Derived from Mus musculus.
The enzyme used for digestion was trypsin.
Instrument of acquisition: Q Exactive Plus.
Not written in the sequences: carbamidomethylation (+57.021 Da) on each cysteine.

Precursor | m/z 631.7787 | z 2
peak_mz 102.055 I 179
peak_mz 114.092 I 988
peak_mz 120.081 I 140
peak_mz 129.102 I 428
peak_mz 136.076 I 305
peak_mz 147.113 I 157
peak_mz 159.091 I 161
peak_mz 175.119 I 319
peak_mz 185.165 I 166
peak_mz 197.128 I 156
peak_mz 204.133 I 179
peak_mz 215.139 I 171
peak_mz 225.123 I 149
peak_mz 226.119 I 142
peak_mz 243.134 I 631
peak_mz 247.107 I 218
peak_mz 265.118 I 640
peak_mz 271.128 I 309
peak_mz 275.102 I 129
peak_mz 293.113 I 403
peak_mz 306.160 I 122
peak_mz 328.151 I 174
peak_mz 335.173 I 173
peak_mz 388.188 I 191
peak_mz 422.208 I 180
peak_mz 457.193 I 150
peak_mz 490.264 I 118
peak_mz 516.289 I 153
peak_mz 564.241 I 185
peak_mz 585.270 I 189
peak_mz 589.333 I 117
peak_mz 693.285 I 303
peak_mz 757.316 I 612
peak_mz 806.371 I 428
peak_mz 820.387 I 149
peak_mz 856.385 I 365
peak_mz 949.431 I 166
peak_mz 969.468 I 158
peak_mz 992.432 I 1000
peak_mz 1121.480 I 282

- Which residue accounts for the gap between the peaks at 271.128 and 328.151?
  Gap: 57.023 | Match: glycine (G) | Residue mass: 57.021

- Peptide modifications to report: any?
  Yes, list acetylation on the N-terminus.

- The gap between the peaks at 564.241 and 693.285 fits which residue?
  The interval measures 129.044 and matches glutamate (E), residue mass 129.043.

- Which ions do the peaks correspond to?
  y1 = 175.119; y4 = 564.241; y5 = 693.285; y6 = 806.371; y8 = 992.432; y9 = 1121.480; b2 = 271.128; b3 = 328.151; b4 = 457.193; a1 = 114.092; a2 = 243.134; imm E = 102.055

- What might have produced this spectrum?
  [Acetyl]-VEGELEEMER
Probability correct: 85%
Lower-ranked matches: other, probability 15%

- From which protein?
  Myosin-10 (Myh10, Q61879), residues 871 to 880.

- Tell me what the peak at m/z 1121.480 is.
  The signal at m/z 1121.480 corresponds to y9, namely the last 9 residues (EGELEEMER), charge 1+.

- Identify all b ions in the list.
  b2, b3 and b4.